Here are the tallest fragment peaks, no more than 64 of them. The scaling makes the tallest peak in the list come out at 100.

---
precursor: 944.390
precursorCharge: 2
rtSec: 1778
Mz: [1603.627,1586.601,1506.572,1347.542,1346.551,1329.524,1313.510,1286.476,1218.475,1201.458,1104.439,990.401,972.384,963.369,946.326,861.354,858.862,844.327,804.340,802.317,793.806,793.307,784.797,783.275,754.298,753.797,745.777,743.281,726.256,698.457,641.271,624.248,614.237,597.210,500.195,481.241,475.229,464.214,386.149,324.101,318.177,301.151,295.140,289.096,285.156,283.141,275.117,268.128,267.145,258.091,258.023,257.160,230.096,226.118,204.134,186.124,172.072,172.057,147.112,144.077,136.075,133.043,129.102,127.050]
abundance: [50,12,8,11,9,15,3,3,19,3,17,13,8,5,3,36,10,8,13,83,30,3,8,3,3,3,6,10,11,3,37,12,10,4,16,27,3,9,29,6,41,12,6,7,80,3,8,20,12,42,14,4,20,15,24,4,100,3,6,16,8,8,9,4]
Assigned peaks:
y1-H2O: 129.10
imm C(cam): 133.04
imm Y: 136.08
a2: 144.08
y1: 147.11
b2: 172.07
y2-H2O: 186.12
y2: 204.13
PC[Carbamidomethyl]-CO internal: 230.10
a3: 257.16
PC[Carbamidomethyl] internal: 258.09
b3-H2O: 267.15
b3-NH3: 268.13
b3: 285.16
C[Carbamidomethyl]Q internal: 289.10
y3-NH3: 301.15
y3: 318.18
YC[Carbamidomethyl] internal: 324.10
PC[Carbamidomethyl]Q internal: 386.15
y4-NH3: 464.21
y4: 481.24
PC[Carbamidomethyl]QN internal: 500.20
PC[Carbamidomethyl]QNN internal: 614.24
y5-NH3: 624.25
y5: 641.27
PC[Carbamidomethyl]QNNQ[Deamidated] internal: 743.28
y12++: 753.80
y12++ M+1: 754.30
y13-NH3++: 793.81
y13++: 802.32
y6: 804.34
y7-NH3: 844.33
y14++: 858.86
y7: 861.35
y8: 990.40
y9: 1104.44
y10-NH3: 1201.46
y10: 1218.48
y11-NH3: 1329.52
y11: 1346.55
y11 M+1: 1347.54
y12: 1506.57
y13-NH3: 1586.60
y13: 1603.63
ID: NGLPC[Carbamidomethyl]QNNQ[Deamidated]GYC[Carbamidomethyl]YNGK
Estimated confidence: 95%
Other contenders: NGLPC[Carbamidomethyl]QNN[Deamidated]QGYC[Carbamidomethyl]YNGK, 5%
The fragments leave the site open.
Formula: C77H114N24O28S2
Calculated mass: 1886.7676 Da
Stretches of unproven order: N1-G2

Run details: The study covers Naja mossambica and Naja nigricincta nigricincta. Proteomic identification of the crude venoms of two southern African spitting cobras, Naja mossambica and Naja nigricincta nigricincta. Venoms were analysed after silver-stained or unstained SDS-PAGE with in-gel digestion, after acetonitrile precipitation with in-solution digestion, or without digestion; unstained gel samples were re-run with precursor exclusion lists to increase identifications. Sample details: material: venom; extract: unstained SDS-PAGE, in-gel trypsin digestion; method: DDA re-run with precursor exclusion list. Cleaved with trypsin.